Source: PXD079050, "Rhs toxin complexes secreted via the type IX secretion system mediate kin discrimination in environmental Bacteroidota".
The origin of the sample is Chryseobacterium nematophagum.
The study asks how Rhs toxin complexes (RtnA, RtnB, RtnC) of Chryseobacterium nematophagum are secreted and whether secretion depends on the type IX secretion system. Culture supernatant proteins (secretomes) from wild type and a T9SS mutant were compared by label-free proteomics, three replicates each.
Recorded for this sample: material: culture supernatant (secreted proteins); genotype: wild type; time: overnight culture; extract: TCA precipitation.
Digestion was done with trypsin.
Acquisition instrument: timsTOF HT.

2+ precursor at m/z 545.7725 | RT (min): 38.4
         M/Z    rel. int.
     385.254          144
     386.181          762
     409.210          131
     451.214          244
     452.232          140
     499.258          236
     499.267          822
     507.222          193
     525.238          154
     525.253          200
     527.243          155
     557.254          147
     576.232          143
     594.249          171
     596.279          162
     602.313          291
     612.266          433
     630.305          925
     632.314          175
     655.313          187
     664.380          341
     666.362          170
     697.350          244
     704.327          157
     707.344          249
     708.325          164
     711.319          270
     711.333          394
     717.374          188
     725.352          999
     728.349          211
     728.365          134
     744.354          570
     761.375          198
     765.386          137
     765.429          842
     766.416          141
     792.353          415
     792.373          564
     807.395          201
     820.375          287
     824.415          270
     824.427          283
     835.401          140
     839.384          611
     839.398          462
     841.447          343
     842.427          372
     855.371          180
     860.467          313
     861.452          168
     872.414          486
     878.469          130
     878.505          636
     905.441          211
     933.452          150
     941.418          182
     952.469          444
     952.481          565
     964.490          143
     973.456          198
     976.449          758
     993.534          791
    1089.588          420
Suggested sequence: THFLMNQSL
Reliability: near certain
Mods: none
Formula: C48H75N13O14S
Calculated mass: 1089.5277 Da
Error: +2.5 ppm
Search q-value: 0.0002
From protein: Outer membrane protein assembly factor BamA (bamA, A0A3M7TE86)
Protein positions: 838-846
Protein's organism: Chryseobacterium nematophagum
Order taken from the database: T1-F3, S8-L9
Peak identities:
* 386.181 = b3
* 499.267 = b4
* 602.313 = a5
* 630.305 = b5
* 744.354 = b6
* 835.401 = y7-NH3
* 855.371 = b7-NH3
* 872.414 = b7
* 941.418 = b8-H2O